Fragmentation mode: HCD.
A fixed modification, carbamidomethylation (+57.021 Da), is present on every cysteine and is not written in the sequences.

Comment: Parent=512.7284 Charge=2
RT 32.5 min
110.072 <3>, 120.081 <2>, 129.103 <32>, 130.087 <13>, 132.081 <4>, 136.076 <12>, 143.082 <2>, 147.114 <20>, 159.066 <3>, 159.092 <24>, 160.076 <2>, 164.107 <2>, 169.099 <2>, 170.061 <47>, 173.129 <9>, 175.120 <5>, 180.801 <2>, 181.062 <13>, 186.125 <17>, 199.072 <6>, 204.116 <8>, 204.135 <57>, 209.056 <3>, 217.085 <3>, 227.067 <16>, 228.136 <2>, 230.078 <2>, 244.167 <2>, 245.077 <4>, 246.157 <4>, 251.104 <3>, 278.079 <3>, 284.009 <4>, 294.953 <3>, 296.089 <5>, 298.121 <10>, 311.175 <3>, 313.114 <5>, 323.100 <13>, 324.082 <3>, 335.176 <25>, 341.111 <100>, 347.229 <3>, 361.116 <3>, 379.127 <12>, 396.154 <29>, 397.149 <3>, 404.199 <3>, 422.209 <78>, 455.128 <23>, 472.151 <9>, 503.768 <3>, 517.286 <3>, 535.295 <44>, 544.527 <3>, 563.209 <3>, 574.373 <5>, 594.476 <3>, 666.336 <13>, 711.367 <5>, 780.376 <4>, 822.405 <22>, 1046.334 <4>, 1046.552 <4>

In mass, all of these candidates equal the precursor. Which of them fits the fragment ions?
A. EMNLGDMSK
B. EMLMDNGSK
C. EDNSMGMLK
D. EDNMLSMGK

Candidate D. Totals of matched b and y ions: 1 for A, 1 for B, 4 for C and 8 for D.

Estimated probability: 99%
Matched peaks: 129.103 = y1-H2O, 130.087 = y1-NH3, 147.114 = y1, 186.125 = y2-H2O, 204.135 = y2, 217.085 = a2, 227.067 = b2-H2O, 230.078 = int. DN, 245.077 = b2, 335.176 = y3, 341.111 = b3-H2O, 404.199 = y4-H2O, 422.209 = y4, 472.151 = b4-H2O, 517.286 = y5-H2O, 535.295 = y5, 666.336 = y6, 780.376 = y7